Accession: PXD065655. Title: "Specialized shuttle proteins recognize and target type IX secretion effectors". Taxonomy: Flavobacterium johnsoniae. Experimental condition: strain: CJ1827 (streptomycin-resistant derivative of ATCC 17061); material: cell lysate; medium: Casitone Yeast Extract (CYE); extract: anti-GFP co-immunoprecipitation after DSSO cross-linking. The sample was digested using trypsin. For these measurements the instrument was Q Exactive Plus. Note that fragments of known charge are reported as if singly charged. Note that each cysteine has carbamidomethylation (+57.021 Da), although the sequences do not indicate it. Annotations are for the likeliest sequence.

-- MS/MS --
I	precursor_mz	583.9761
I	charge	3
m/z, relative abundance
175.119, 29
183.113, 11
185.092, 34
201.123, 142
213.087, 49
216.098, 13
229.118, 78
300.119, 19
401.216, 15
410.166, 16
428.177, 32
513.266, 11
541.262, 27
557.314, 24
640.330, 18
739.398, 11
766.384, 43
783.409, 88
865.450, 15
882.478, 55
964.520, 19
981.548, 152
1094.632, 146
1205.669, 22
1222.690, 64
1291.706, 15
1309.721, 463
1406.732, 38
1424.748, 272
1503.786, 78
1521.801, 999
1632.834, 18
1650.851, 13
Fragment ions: 175.12 -> y1 +R | 401.22 -> y3 +PE | 557.31 -> y4 +R | 783.41 -> y6 +PE | 882.48 -> y7 +V | 981.55 -> y8 +V | 1094.63 -> y9 +I | 1222.69 -> y10 +Q | 1309.72 -> y11 +S | 1424.75 -> y12 +D | 1521.80 -> y13 +P | 1650.85 -> y14 +E | 229.12 -> b2 +VE | 766.38 -> y6-NH3 | 865.45 -> y7-NH3 | 964.52 -> y8-NH3 | 1205.67 -> y10-NH3 | 1291.71 -> y11-H2O | 1406.73 -> y12-H2O | 1503.79 -> y13-H2O | 1632.83 -> y14-H2O | 201.12 -> a2 | 185.09 -> int. PD-CO | 213.09 -> int. PD | 216.10 -> int. SQ | 300.12 -> int. PDS | 428.18 -> int. PDSQ | 541.26 -> int. PDSQI | 640.33 -> int. PDSQIV
Sequences that fit:
* VEPDSQIVVPERPER - near certain
Chemical formula: C75H124N22O26
Calculated mass: 1748.9057 Da
Matched intensity: 98%
Backbone bonds with an ion: 12 of 14